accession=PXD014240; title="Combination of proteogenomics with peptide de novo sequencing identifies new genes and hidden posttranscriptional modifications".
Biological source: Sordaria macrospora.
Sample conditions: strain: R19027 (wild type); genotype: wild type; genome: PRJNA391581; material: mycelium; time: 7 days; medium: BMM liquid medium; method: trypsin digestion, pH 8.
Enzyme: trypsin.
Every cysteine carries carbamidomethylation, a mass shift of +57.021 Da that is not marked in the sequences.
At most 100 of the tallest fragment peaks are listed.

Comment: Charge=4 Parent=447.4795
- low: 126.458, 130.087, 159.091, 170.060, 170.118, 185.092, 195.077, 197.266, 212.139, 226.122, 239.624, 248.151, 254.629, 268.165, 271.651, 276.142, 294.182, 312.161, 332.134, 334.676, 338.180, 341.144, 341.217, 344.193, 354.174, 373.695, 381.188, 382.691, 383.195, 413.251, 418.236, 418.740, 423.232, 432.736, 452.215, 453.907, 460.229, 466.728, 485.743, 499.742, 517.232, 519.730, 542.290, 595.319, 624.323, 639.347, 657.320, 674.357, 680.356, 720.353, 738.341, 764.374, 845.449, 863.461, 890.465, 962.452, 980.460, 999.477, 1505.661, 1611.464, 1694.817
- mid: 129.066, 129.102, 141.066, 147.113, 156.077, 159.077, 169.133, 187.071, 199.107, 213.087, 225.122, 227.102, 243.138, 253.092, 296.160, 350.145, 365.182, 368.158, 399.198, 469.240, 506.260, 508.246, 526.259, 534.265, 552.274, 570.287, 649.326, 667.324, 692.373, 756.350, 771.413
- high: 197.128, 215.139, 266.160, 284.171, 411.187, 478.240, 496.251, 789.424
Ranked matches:
- EIADPENKTPPVPDHK [99%]
Modified residues: none
Calculated monoisotopic mass: 1785.8897 Da
Precursor error: -0.5 ppm
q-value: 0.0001
Source protein: Alpha/beta hydrolase fold-3 domain-containing protein (SMACR_03898, A0A8S8ZR22)
Protein positions: 213-228
Species: Sordaria macrospora
Measured neutral mass: 1785.889 Da
Labelled peaks:
496.25	y4
197.13	internal PV
284.17	y2
215.14	a2
789.42	y7
411.19	b4-H2O
478.24	y4-H2O
266.16	y2-H2O
692.37	y6
187.07	internal AD
469.24	internal PENK
350.15	internal PDH
129.10	y1-H2O
296.16	b3-H2O
570.29	internal PENKT
225.12	b2-H2O
506.26	internal PPVPD
159.08	internal AD-CO
771.41	y7-H2O
169.13	internal PV-CO
253.09	internal DH
213.09	internal DP
199.11	internal TP
147.11	y1
399.20	y3
227.10	internal PE
341.14	internal PEN
130.09	y1-NH3
980.46	b9-H2O
595.32	y5
294.18	internal PPV
239.62	y4-H2O++
381.19	y3-H2O
674.36	y6-H2O
890.47	y8
185.09	internal DP-CO
764.37	y14-NH3++
338.18	y6-NH3++
344.19	internal NKT
499.74	b9++